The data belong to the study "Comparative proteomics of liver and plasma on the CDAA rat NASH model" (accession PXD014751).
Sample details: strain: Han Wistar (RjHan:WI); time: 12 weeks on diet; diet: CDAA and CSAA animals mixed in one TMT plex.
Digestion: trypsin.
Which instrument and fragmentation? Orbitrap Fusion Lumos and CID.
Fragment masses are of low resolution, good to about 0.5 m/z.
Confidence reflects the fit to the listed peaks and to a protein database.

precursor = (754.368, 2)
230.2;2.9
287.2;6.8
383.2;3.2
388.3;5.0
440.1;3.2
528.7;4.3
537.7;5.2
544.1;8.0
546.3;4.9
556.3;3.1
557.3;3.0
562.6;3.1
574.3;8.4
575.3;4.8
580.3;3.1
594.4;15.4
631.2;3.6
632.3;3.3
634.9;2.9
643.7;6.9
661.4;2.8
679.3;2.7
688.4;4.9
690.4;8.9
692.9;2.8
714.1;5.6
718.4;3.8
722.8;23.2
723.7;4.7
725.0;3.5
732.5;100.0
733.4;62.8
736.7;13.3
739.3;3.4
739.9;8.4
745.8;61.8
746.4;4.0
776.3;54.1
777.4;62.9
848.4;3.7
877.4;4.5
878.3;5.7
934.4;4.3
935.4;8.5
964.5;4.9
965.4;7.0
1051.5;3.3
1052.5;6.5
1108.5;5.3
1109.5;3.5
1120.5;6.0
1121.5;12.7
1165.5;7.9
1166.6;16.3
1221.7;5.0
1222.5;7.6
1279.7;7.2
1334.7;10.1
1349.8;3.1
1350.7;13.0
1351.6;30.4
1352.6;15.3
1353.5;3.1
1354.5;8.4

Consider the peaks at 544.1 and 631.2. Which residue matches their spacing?
The difference is 87.1, which corresponds to serine (S), residue mass 87.0.

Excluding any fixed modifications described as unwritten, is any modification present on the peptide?
Yes. Modification(s): a TMT 6/10/11-plex tag on the N-terminus.

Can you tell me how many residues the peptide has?
Its length is 13 residues.

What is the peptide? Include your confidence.
(tmt)-GTWSDTSSGGPAR (0.99)

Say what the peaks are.
732.5: y8
745.8: parent-H2O++
776.3: b5
574.3: b3
544.1: y6
1165.5: b10
287.2: b1
1120.5: y11
1108.5: b9
1221.7: y12
388.3: b2
546.3: a3
964.5: b7
877.4: b6
934.4: y10
631.2: y7
1109.5: b9 13C
1051.5: b8
383.2: y4-NH3
556.3: b3-H2O
661.4: b4